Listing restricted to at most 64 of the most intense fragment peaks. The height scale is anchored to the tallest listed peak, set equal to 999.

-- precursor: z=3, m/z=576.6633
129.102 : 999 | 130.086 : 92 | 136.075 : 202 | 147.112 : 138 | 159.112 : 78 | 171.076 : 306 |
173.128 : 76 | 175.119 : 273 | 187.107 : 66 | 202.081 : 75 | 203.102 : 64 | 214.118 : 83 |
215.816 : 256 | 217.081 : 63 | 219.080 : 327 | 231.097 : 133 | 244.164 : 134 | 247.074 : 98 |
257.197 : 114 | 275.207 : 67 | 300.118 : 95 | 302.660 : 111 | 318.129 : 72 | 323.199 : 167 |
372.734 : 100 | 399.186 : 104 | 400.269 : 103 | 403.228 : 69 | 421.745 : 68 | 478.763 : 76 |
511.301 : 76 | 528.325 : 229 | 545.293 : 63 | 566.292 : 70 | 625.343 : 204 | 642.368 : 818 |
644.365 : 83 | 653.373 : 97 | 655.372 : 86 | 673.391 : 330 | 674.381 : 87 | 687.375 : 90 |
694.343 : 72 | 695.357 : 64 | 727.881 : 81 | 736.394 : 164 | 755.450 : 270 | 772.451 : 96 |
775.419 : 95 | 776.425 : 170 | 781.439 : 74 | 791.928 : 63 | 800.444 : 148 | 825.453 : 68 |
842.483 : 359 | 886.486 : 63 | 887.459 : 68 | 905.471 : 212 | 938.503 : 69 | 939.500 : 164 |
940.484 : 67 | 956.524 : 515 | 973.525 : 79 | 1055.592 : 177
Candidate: KKTESVVNSLNQRPK, probability 0.99
Mods: none
Calculated mass: 1726.9690 Da
Species: Echinococcus multilocularis
Neutral mass: 1726.968 Da
Order not fixed by the main ion series: T3-V6
Explained peaks: 129.102 (b2²⁺) | 130.086 (y1-NH3) | 147.112 (y1) | 159.112 (internal SV-CO) | 187.107 (internal SV) | 202.081 (internal NS) | 203.102 (internal TE-CO) | 214.118 (internal VN) | 217.081 (internal ES) | 231.097 (internal TE) | 244.164 (y2) | 257.197 (b2) | 300.118 (internal TES-H2O) | 318.129 (internal TES) | 400.269 (y3) | 421.745 (y7²⁺) | 478.763 (y8²⁺) | 511.301 (y4-NH3) | 528.325 (y4) | 625.343 (y5-NH3) | 642.368 (y5) | 655.372 (b6-H2O) | 673.391 (b6) | 727.881 (y13-NH3²⁺) | 736.394 (y13²⁺) | 755.450 (y6) | 772.451 (b7) | 791.928 (y14-NH3²⁺) | 800.444 (y14²⁺) | 825.453 (y7-NH3) | 842.483 (y7) | 886.486 (b8) | 938.503 (y8-H2O) | 939.500 (y8-NH3) | 956.524 (y8) | 973.525 (b9) | 1055.592 (y9)

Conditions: The sample is from Echinococcus multilocularis. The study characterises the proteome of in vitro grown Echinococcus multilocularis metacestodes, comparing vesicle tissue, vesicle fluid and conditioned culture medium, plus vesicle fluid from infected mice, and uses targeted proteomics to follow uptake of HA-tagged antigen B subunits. Conditions of this sample: material: metacestode vesicle tissue; method: nanoLC C18, Q Exactive, data-dependent label-free. Proteins were subjected to digestion with trypsin. Fragmentation was carried out by HCD.